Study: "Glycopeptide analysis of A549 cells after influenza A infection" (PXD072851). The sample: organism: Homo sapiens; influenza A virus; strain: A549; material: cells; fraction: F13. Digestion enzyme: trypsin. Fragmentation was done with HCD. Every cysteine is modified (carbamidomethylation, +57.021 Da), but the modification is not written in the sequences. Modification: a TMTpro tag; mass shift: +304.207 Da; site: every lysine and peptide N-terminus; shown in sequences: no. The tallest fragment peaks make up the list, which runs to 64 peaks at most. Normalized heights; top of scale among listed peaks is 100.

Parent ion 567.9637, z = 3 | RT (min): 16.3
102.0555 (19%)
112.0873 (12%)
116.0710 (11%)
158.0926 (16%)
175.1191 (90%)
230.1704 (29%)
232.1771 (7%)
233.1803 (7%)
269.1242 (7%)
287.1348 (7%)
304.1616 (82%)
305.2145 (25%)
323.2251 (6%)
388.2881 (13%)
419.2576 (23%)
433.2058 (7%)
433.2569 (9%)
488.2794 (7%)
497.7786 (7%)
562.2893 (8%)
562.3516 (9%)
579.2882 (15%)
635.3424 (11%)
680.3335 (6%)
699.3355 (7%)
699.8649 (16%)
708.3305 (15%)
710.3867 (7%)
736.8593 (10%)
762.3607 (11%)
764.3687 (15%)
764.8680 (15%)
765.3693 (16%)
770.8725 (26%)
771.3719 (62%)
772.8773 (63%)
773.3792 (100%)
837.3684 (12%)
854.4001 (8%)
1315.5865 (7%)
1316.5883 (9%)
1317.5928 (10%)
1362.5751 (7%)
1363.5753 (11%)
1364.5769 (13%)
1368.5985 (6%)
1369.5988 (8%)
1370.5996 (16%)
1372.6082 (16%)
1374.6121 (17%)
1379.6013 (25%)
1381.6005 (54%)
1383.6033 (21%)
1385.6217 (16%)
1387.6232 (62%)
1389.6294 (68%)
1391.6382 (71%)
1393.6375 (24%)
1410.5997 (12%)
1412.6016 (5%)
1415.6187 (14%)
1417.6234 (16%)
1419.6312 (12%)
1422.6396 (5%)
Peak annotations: 175.1191 [y1 +R]; 304.1616 [y2 +E]; 433.2058 [y3 +E]; 433.2569 [y4++ +K]; 497.7786 [y5++ +E]; 419.2576 [b1 +N]; 579.2882 [b2 +C]; 708.3305 [b3 +E]; 837.3684 [b4 +E]; 635.3424 [b5++ +K]; 699.8649 [b6++ +E]; 158.0926 [y1-NH3]; 287.1348 [y2-NH3]; 680.3335 [a3]; 102.0555 [Imm-E]; 112.0873 [Imm-R-NH3]; 305.2145 [tag ion]
Top candidate: NCEEKEER
Confidence in the match: confident, 99%
Molecular formula: C57[13C]14H118N16[15N]4O25S | Calculated monoisotopic mass: 1700.8649 Da | Mass error: +2.6 ppm | Backbone bonds with an ion: 7 of 7 | Source protein: Crooked neck-like protein 1 (CRNKL1, Q9BZJ0) | Position in protein: 744-751